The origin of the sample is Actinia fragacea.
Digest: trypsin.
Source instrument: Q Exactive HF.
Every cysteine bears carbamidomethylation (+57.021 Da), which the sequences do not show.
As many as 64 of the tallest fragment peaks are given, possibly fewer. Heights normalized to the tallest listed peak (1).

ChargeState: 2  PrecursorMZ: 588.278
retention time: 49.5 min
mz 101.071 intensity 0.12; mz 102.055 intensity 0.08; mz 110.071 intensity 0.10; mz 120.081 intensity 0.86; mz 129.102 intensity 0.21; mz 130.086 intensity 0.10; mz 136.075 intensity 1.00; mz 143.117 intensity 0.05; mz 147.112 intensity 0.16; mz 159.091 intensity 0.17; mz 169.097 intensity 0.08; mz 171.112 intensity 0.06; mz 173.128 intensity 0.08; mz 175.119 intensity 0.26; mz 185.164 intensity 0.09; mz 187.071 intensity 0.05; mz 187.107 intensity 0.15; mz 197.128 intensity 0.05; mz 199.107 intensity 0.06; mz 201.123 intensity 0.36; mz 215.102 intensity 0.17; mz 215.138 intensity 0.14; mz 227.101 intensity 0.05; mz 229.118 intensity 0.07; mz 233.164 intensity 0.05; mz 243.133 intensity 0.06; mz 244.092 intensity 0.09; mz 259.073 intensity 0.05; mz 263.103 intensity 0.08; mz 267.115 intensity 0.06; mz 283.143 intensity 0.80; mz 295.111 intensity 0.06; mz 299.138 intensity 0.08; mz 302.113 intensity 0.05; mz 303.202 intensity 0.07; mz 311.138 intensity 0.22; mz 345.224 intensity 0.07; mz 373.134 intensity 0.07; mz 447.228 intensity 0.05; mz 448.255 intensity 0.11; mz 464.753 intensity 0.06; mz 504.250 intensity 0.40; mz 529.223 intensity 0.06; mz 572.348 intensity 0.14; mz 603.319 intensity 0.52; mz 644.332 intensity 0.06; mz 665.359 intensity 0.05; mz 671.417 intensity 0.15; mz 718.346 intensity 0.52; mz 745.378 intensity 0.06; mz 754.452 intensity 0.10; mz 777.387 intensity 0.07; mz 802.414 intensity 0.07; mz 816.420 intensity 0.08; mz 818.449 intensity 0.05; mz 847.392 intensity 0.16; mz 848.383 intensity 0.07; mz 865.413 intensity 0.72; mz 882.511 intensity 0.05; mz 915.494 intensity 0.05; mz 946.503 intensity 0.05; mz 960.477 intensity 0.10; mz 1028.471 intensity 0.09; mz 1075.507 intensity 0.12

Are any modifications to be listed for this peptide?
No.

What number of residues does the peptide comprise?
It contains 10 residues.

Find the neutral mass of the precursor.
1174.541 Da, the result of (m/z minus 1.00728) times 2.

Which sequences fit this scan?
FYFDVGSNAR
Estimated probability: 99%
Competing matches: none found

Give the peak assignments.
120.081 F immonium, 136.075 Y immonium, 175.119 y1, 187.107 internal DV-28, 215.102 internal DV, 263.103 internal FD, 283.143 a2, 311.138 b2, 447.228 y4, 504.250 y5, 603.319 y6, 718.346 y7, 848.383 y8-17, 865.413 y8, 1028.471 y9

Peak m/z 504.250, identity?
The signal at m/z 504.250 is annotated y5: the last 5 residues (GSNAR), charge 1+.

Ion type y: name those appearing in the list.
y1, y4, y5, y6, y7, y8 and y9.

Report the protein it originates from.
Transcriptional activator protein Pur-beta-like isoform X1 (LOC116306205, A0A6P8IY80, Actinia tenebrosa), residues 204 to 213.